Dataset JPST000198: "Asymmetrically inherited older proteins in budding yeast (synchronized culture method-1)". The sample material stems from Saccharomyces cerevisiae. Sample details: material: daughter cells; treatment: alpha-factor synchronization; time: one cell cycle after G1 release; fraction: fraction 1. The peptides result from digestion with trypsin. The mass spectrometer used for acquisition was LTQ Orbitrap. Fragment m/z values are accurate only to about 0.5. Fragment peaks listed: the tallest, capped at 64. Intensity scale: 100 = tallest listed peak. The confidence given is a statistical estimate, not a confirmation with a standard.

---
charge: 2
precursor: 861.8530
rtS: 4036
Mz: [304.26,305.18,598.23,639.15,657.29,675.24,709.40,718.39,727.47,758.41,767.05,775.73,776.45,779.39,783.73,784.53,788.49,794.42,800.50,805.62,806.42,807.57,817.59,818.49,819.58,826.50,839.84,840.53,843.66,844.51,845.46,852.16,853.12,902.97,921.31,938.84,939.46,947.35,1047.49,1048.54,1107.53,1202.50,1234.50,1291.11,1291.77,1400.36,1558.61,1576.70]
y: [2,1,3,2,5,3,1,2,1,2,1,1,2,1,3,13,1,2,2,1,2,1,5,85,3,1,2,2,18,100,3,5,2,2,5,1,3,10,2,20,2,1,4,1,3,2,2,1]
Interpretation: GDDGSGWTYGEC[Carbamidomethyl]DGLK[Label:13C(6)]
How sure: 0.99
Modifications: carbamidomethylation on C12 and a heavy SILAC label on K16; Monoisotopic mass: 1721.6935 Da; Matched intensity: 22%; Bond coverage: 8 of 15; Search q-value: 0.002; Source protein: Protein BZZ1 (BZZ1, P38822); Species: Saccharomyces cerevisiae
Peaks accounted for:
y5 598.23
b7-H2O 657.29
b7 675.24
y13(2+) 718.39
b8-H2O 758.41
y7 784.53
b9-H2O 921.31
b9 939.46
y8 947.35
y9 1048.54
y10 1234.50
y11 1291.77
b13 1400.36